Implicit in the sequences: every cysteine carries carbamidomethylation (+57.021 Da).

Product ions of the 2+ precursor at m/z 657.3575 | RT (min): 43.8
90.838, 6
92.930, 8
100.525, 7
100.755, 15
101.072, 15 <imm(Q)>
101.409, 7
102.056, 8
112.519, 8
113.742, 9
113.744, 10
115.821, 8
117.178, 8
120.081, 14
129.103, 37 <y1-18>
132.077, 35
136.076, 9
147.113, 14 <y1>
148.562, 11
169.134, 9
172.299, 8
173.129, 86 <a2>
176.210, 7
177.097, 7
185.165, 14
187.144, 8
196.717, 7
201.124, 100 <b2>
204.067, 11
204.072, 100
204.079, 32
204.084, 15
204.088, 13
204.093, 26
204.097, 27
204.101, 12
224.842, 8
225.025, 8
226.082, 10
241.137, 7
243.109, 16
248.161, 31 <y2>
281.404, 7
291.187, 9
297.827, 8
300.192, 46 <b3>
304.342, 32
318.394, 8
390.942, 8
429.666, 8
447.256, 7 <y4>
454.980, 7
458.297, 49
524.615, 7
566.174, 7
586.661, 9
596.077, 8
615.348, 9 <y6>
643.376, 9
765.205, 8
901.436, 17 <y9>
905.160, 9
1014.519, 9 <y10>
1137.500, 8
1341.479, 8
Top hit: SIVLDNGPAAQTK [confident]
Elemental formula: C56H96N16O20
Explained intensity: 34%
Backbone bonds with an ion: 7 of 12
Stretches of unproven order: S1-I2, D5-G7, P8-A9, A10-Q11

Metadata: The proteins had been digested by trypsin. Measured on Q Exactive.